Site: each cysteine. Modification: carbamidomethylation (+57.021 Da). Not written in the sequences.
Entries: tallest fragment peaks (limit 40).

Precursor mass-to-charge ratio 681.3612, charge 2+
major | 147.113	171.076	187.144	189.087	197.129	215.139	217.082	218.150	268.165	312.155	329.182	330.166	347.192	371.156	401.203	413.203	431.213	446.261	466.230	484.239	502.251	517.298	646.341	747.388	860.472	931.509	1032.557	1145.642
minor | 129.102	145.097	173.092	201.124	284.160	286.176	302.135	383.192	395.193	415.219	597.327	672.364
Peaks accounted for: y1-H2O 129.102, internal TA-CO 145.097, y1 147.113, internal TA 173.092, internal LT-CO 187.144, a2 189.087, internal LT-H2O 197.129, y2-NH3 201.124, internal LT 215.139, b2 217.082, y2 218.150, internal LTA-H2O 268.165, internal LTA 286.176, internal TEA 302.135, b3-H2O 312.155, y3-H2O 329.182, b3 330.166, y3 347.192, internal DLTA 401.203, b4-H2O 413.203, internal ALTE 415.219, b4 431.213, y4 446.261, b5-H2O 484.239, b5 502.251, y5 517.298, b6-H2O 597.327, y6 646.341, y7 747.388, y8 860.472, y9 931.509, y10 1032.557, y11 1145.642
Peptide: TDLTALTEAVEAK (confidence 0.99)
Elemental formula: C58H100N14O23
Error: -0.5 ppm
Explained intensity: 93%
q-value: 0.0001
Taxon: Synechocystis sp.
Measured neutral mass: 1360.708 Da
Stretches of unproven order: T1-D2

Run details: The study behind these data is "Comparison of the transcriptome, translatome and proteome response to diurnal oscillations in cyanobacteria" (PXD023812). Sampled organism(s): Synechocystis sp. PCC 6803 substr. GT-I. Experimental condition: strain: PCC 6803 substrain GT-I; material: cells; medium: BG-11; setting: turbidostat photobioreactor, artificial day-night light regime, 7% CO2. Digestion protease: trypsin. Spectra from Q Exactive HF, fragmentation method HCD.